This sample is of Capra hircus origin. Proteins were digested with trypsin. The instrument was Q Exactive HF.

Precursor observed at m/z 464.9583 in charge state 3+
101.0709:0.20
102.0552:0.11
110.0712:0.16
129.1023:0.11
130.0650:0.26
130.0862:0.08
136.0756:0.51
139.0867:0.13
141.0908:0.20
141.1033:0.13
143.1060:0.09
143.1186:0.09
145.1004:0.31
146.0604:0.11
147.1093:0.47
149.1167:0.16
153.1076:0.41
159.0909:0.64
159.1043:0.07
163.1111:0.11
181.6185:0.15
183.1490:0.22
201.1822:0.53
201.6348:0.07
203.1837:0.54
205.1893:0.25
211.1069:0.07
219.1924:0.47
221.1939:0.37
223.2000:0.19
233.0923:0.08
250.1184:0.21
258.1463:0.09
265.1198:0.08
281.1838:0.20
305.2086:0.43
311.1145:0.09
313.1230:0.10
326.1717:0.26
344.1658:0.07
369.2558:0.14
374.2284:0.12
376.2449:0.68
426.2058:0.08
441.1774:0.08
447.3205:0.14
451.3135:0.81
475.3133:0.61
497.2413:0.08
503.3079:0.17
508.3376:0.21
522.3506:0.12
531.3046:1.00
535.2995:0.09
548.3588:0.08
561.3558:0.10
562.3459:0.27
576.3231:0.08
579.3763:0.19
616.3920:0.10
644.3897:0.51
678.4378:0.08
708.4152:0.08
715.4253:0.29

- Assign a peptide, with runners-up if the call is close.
  (itraq8)-PELAVQK(itraq8) - highly likely, 95%

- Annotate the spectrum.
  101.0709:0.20 imm. Q
102.0552:0.11 imm. E
110.0712:0.16 unknown
129.1023:0.11 unknown
130.0650:0.26 unknown
130.0862:0.08 unknown
136.0756:0.51 unknown
139.0867:0.13 unknown
141.0908:0.20 unknown
141.1033:0.13 unknown
143.1060:0.09 unknown
143.1186:0.09 unknown
145.1004:0.31 unknown
146.0604:0.11 unknown
147.1093:0.47 unknown
149.1167:0.16 unknown
153.1076:0.41 unknown
159.0909:0.64 unknown
159.1043:0.07 unknown
163.1111:0.11 unknown
181.6185:0.15 unknown
183.1490:0.22 unknown
201.1822:0.53 unknown
201.6348:0.07 unknown
203.1837:0.54 unknown
205.1893:0.25 unknown
211.1069:0.07 unknown
219.1924:0.47 unknown
221.1939:0.37 unknown
223.2000:0.19 unknown
233.0923:0.08 unknown
250.1184:0.21 unknown
258.1463:0.09 unknown
265.1198:0.08 unknown
281.1838:0.20 unknown
305.2086:0.43 tag ion
311.1145:0.09 unknown
313.1230:0.10 unknown
326.1717:0.26 unknown
344.1658:0.07 unknown
369.2558:0.14 unknown
374.2284:0.12 unknown
376.2449:0.68 unknown
426.2058:0.08 unknown
441.1774:0.08 unknown
447.3205:0.14 unknown
451.3135:0.81 y1
475.3133:0.61 unknown
497.2413:0.08 unknown
503.3079:0.17 a2
508.3376:0.21 unknown
522.3506:0.12 unknown
531.3046:1.00 b2
535.2995:0.09 unknown
548.3588:0.08 unknown
561.3558:0.10 unknown
562.3459:0.27 y2-NH3
576.3231:0.08 unknown
579.3763:0.19 y2
616.3920:0.10 a3
644.3897:0.51 b3
678.4378:0.08 y3
708.4152:0.08 unknown
715.4253:0.29 b4

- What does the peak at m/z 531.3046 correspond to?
  That peak, m/z 531.3046, is b2: the first 2 residues (PE), charge 1+.

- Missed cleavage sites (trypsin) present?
  It has none.